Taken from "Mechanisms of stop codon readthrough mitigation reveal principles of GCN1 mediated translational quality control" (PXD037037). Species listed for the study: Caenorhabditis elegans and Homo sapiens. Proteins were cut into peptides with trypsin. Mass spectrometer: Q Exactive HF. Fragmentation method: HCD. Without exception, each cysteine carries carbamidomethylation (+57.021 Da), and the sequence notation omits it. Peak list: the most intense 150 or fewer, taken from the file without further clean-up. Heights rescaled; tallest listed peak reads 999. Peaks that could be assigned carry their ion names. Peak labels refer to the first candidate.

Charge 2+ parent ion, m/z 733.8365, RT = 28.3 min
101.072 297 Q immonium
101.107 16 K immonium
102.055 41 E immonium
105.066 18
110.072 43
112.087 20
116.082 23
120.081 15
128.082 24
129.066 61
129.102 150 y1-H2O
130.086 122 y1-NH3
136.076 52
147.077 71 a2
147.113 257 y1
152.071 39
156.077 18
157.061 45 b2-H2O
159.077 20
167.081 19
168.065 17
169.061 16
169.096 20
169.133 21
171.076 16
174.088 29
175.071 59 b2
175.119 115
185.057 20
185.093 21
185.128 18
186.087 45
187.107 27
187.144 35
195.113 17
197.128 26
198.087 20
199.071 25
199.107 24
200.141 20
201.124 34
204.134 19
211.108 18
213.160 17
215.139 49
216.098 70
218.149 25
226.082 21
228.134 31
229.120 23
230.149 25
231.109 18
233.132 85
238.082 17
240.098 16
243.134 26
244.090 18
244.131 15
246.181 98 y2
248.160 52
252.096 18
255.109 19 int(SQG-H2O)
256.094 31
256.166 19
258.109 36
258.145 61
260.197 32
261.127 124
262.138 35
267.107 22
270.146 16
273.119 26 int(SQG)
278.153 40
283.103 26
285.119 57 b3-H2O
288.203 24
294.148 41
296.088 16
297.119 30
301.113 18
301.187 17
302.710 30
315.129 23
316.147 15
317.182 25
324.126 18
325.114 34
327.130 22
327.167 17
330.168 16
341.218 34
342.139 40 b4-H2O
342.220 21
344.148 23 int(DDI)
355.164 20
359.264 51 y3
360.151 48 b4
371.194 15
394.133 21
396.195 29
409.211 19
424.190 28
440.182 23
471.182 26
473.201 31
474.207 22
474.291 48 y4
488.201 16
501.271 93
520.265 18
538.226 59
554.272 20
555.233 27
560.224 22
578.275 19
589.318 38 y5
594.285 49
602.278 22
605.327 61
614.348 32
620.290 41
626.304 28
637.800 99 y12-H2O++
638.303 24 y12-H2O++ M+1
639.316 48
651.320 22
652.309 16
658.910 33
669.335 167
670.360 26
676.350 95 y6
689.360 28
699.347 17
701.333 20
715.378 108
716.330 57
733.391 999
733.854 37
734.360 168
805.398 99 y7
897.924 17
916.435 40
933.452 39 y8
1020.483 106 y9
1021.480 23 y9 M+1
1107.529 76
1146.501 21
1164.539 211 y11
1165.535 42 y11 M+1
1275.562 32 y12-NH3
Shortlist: {"SSQGSSQESDDIVK": "99%"}
PTMs: none; Calculated monoisotopic mass: 1465.6532 Da; Bond coverage: 12 of 13; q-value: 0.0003; Protein: Multidrug resistance-associated protein 5 (mrp-5, G5EE72); Location: 1372-1385